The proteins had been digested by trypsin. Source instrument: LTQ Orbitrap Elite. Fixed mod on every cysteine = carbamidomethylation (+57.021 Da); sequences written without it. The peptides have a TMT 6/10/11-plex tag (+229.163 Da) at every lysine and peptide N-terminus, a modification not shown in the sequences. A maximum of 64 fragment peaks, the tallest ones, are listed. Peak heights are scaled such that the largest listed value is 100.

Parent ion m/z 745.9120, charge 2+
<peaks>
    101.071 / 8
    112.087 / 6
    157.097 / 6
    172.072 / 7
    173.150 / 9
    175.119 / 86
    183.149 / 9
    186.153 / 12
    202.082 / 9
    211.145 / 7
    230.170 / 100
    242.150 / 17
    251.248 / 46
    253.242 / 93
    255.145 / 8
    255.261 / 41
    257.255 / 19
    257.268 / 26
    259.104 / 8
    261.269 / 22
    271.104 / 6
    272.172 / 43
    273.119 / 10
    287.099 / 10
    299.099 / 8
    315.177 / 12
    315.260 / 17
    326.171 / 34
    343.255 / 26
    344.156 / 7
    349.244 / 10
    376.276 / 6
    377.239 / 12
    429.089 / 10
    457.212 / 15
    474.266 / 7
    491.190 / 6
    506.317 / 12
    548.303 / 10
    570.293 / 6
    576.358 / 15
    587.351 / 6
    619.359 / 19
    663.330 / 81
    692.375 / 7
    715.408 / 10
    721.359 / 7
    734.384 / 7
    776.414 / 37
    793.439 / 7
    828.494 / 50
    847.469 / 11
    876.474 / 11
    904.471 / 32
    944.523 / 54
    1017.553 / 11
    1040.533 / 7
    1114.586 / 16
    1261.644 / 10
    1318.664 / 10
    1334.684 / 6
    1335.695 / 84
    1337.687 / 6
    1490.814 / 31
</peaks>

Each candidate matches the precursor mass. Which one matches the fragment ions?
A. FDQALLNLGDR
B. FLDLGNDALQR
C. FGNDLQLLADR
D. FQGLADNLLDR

Final answer: C, FGNDLQLLADR. Match counts for b and y ions: 3 for A, 3 for B, 12 for C and 3 for D.

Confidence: almost certain
Peak labels: {"175.12": "y1", "474.27": "y4", "587.35": "y5", "715.41": "y6", "828.49": "y7", "1114.59": "y10", "377.24": "b1", "548.30": "b3", "663.33": "b4", "776.41": "b5", "904.47": "b6", "1017.55": "b7", "273.12": "y2-NH3", "344.16": "y3-NH3", "1040.53": "y9-NH3", "349.24": "a1", "876.47": "a6", "1490.81": "precursor", "287.10": "internal GND", "101.07": "immonium Q", "112.09": "immonium R-NH3", "230.17": "cleaved tag"}